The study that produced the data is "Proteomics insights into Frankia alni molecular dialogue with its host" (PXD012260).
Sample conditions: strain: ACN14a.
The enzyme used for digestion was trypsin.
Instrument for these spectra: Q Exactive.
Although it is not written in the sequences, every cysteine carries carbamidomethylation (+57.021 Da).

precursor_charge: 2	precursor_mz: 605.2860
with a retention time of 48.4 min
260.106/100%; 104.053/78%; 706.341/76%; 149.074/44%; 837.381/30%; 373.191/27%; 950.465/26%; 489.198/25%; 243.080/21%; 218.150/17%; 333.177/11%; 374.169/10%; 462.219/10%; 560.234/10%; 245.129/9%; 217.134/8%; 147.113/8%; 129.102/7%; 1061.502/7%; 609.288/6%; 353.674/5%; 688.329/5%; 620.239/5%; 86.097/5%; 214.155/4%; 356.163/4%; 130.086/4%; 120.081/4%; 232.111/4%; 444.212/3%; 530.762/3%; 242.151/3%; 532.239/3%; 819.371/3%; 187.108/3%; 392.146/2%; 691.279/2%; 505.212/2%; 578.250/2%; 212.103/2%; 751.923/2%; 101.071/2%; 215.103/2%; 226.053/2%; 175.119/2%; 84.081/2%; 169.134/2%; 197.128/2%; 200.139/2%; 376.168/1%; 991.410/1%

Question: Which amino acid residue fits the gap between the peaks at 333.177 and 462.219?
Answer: Gap: 129.042 | Match: glutamate (E) | Residue mass: 129.043

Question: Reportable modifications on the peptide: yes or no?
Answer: No modifications to list.

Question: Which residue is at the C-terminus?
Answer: K = lysine.

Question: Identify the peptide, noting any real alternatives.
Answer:
- MQIMPFEDAK 0.99

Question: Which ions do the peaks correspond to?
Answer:
ion	m/z
imm K-NH3	84.081
imm L/I	86.097
imm Q	101.071
imm M	104.053
imm F	120.081
y1-H2O	129.102
y1-NH3	130.086
y1	147.113
y2-H2O	200.139
internal-QI-CO	214.155
internal-PF-CO	217.134
y2	218.150
a2	232.111
internal-QI	242.151
b2-NH3	243.080
internal-PF	245.129
b2	260.106
y3	333.177
y6++	353.674
b3-NH3	356.163
b3	373.191
internal-PFE	374.169
internal-MPF	376.168
internal-FED	392.146
y4-H2O	444.212
y4	462.219
internal-PFED	489.198
internal-MPFE	505.212
y9-H2O++	530.762
internal-PFEDA	560.234
y5	609.288
y6-H2O	688.329
y6	706.341
y7-H2O	819.371
y7	837.381
y8	950.465
y9-NH3	1061.502

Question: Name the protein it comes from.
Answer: Catalase (katA, Q0RKZ4), residues 268 to 277.